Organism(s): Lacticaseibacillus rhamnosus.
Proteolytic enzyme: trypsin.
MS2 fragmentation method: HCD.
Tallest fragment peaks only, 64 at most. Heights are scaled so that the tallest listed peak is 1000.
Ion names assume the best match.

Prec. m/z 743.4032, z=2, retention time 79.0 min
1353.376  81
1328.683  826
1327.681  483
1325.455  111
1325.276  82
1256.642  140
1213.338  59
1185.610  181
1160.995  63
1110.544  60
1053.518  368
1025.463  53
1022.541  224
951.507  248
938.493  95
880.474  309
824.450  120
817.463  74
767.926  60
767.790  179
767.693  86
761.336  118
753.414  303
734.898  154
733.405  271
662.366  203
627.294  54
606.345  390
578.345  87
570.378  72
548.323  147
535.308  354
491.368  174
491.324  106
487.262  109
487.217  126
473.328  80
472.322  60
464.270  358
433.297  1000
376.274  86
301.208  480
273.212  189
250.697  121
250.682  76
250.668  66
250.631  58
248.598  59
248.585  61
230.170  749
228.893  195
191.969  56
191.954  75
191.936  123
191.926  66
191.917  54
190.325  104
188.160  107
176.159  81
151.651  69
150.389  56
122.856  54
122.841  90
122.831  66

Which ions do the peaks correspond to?
y(2) at 433.297 | cleaved tag at 230.170 | b(1) at 301.208 | b(4) at 606.345 | b(8) at 1053.518 | b(2) at 464.270 | b(3) at 535.308 | y(6) at 880.474 | b(5) at 753.414 | y(5) at 733.405 | y(7) at 951.507 | y(8) at 1022.541 | y(4) at 662.366 | a(1) at 273.212 | y(9) at 1185.610 | precursor-NH3^2+ at 734.898 | y(3) at 548.323 | b(6) at 824.450 | b(7) at 938.493 | y(1) at 376.274 | b(9) at 1110.544

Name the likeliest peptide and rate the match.
[TMT6plex]-AYAAFANDGK[TMT6plex] (prob. 90%)

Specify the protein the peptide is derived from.
Carboxypeptidase (CYJ91_00545, A0AAP8J249), residues 485 to 494; the same sequence is also encoded elsewhere (other genes: 1).

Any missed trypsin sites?
None were missed.

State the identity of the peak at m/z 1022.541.
m/z 1022.541 is labelled y(8), which refers to the last 8 residues (AAFANDGK), charge 1+.